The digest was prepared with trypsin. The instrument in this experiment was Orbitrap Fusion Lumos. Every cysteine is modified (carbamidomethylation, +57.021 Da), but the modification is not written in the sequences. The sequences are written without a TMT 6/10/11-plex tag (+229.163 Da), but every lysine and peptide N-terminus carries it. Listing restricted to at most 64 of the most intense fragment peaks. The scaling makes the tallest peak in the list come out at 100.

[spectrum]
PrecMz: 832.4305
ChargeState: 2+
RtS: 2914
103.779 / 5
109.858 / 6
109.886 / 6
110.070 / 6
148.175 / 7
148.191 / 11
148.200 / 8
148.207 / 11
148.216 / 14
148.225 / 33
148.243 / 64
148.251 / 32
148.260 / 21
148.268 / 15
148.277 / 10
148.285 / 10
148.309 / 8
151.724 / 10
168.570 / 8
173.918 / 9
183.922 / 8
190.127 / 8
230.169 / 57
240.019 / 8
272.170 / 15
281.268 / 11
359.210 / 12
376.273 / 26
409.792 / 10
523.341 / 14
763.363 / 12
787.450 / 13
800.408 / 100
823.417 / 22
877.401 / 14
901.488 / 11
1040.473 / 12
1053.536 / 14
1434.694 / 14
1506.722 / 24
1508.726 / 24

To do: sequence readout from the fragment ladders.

A neutral mass of 1662.846 Da follows from the precursor at m/z 832.4305 with charge 2+.

y series (read from the C-terminus; start 19.018, water plus a proton):
y1 376.273: +357.255 = K(+229.16)
y2 523.341: +147.068 = F
y4 787.450: +264.109 = a gap that fits T + Y (order open)
y5 901.488: +114.038 = N
Remaining mass between the last y ion and MH+: 762.37 = residues left unassigned

b series read N-terminus first; origin at a proton (1.007):
b1 359.210: +358.203 = E with the terminal +229.16
b(n) 763.363: +404.153 = residues left unassigned
b(n) 877.401: +114.038 = N
b(n) 1040.473: +163.072 = Y
Delta (MH+ - H2O - last b): 605.37 = residues left unassigned

Given the precursor mass, the b ion at 1040.473 and the y ion at 523.341 break bonds that are 101.05 apart: T

These singly charged ions give only part of the sequence: E[404.153]NYTFK.

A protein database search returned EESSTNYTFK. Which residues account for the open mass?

ESST accounts for the 404.153 gap (calc. 404.154).
Peptide mass: 1662.851 Da (calculated).

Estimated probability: 99%
Ions assigned:
| m/z | ion |
|---|---|
| 230.169 | whole tag |
| 359.210 | b(1)+ |
| 376.273 | y(1)+ |
| 523.341 | y(2)+ |
| 763.363 | b(5)+ |
| 787.450 | y(4)+ |
| 823.417 | prec-H2O++ |
| 877.401 | b(6)+ |
| 901.488 | y(5)+ |
| 1040.473 | b(7)+ |